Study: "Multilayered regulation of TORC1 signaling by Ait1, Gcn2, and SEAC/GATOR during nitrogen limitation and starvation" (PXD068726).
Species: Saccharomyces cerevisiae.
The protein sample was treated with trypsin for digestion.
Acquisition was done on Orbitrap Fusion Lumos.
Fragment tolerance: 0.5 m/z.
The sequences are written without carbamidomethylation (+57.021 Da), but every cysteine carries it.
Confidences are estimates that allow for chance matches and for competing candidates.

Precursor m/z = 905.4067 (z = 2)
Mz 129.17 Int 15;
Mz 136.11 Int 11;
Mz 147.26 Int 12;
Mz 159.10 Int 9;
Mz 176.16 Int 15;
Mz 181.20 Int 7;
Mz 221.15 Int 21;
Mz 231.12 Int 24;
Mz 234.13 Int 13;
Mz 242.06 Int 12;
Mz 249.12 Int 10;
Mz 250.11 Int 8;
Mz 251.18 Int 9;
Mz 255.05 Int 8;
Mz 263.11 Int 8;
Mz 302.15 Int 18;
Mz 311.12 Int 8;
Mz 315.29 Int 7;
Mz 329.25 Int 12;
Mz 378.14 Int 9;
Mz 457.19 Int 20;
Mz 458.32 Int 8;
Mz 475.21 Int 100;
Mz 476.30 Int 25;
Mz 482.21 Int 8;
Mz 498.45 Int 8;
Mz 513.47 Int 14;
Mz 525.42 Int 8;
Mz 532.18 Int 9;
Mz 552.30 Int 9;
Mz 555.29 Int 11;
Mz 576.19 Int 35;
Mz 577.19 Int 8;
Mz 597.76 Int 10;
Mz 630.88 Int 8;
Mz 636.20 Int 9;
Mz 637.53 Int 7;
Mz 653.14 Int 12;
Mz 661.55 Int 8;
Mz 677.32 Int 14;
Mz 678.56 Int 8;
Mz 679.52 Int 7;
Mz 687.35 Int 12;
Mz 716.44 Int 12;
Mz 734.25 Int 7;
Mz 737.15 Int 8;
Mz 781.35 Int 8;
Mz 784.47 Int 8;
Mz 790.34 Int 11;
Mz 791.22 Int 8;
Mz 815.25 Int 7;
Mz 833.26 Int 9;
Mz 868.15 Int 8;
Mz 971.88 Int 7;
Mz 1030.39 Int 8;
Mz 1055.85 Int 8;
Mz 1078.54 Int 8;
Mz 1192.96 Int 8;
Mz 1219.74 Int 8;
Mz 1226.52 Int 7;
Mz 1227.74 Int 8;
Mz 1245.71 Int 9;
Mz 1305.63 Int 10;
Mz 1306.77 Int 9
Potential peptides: {"FTASSAS[Phospho]SSNLTTPGSSK": "possible, 50%", "FTASS[Phospho]ASSSNLTTPGSSK": "unlikely, 20%", "FTASSASS[Phospho]SNLTTPGSSK": "unlikely, 10%", "FTASSASSS[Phospho]NLTTPGSSK": "unlikely, 10%"}
The doubt is over which residue is modified.
Protein: Serine/threonine-protein kinase GIN4 (GIN4, Q12263)
Protein's organism: Saccharomyces cerevisiae
Annotation (best match):
234.13	y2
378.14	y4
475.21	y5
576.19	y6
677.32	y7
790.34	y8
1078.54	y11
781.35	y16^2
249.12	b2
129.17	y1-H2O
457.19	y5-H2O
1305.63	y14-H3PO4
231.12	b2-H2O
302.15	b3-H2O
221.15	a2
458.32	y5-H2O M+1
476.30	y5 M+1
577.19	y6 M+1
1306.77	y14-H3PO4 M+1